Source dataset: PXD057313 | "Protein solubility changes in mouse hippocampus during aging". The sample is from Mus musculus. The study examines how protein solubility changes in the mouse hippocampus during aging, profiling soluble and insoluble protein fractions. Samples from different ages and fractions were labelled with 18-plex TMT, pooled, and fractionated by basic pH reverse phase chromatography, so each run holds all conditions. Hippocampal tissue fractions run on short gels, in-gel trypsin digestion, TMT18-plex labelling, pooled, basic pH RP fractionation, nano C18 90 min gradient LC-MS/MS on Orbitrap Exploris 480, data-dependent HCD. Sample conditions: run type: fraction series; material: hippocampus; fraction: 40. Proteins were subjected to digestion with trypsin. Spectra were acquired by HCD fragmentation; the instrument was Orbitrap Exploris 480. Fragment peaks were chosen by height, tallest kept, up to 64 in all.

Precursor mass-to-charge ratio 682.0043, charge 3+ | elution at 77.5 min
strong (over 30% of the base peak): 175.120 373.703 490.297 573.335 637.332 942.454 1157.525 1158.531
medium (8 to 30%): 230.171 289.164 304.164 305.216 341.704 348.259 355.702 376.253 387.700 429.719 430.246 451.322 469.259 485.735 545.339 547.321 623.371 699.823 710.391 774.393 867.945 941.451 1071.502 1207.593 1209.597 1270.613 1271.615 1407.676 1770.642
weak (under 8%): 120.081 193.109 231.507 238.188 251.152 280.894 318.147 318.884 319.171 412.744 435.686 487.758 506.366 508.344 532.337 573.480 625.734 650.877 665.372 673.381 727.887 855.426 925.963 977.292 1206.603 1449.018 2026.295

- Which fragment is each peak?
    175.120 y1+
  469.259 y3+
  941.451 y7+
  1157.525 y9+
  1270.613 y10+
  1407.676 y11+
  376.253 b1+
  490.297 b2+
  637.332 b3+
  774.393 b4+
  387.700 b4++
  487.758 b6++
  573.335 b3-CH4SO+
  710.391 b4-CH4SO+
  348.259 a1+
  120.081 immonium F
  305.216 tag ion

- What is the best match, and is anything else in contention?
  [TMTpro]-ANM[Oxidation]HISESQQEFFR
ID confidence: very strong, 99%